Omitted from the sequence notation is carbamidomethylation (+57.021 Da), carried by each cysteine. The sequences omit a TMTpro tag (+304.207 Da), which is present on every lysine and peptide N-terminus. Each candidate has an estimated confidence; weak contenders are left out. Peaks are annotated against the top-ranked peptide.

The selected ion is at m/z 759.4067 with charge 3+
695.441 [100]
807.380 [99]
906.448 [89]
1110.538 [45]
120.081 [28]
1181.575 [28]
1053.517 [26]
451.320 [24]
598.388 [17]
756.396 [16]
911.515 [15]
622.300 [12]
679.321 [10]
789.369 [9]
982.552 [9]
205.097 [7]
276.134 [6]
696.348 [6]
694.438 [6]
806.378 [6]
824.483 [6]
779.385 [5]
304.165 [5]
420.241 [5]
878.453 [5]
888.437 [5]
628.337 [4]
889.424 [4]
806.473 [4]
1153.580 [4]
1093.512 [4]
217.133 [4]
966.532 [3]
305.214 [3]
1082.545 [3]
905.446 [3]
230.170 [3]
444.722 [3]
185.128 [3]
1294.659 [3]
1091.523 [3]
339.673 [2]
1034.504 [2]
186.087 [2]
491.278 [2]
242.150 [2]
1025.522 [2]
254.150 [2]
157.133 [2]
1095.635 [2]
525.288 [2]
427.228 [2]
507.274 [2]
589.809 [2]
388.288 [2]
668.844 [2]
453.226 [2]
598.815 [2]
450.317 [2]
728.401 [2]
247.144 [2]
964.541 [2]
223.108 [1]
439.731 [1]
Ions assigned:
451.32  y1
598.39  y2
695.44  y3
824.48  y4
911.52  y5
982.55  y6
1095.64  y7
420.24  b1
507.27  b2
622.30  b3
679.32  b4
807.38  b5
906.45  b6
1053.52  b7
1110.54  b8
1181.58  b9
1294.66  b10
806.47  y4-H2O
964.54  y6-H2O
789.37  b5-H2O
888.44  b6-H2O
889.42  b6-NH3
1093.51  b8-NH3
779.39  a5
878.45  a6
1025.52  a7
1082.55  a8
1153.58  a9
157.13  internal-AL-CO
185.13  internal-AL
186.09  internal-GQ
205.10  internal-FG
242.15  internal-GAL
247.14  internal-VF
276.13  internal-FGA
304.17  internal-VFG
120.08  imm. F
305.21  tag ion
Candidate: DSDGQVFGALASEPFK
Match probability: 99%
Could also be: none found
Calculated mass: 2275.1982 Da
Precursor error: +0.0 ppm
Matched intensity: 87%
Bond coverage: 15 of 15
Species: Rattus norvegicus
Neutral mass: 2275.198 Da
Residues the ladder does not order: none

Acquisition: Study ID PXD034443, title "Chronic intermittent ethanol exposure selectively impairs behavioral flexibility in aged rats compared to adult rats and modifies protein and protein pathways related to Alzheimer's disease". The sample under study is from Rattus norvegicus. The enzyme used for digestion was trypsin. The instrument in this experiment was Q Exactive HF.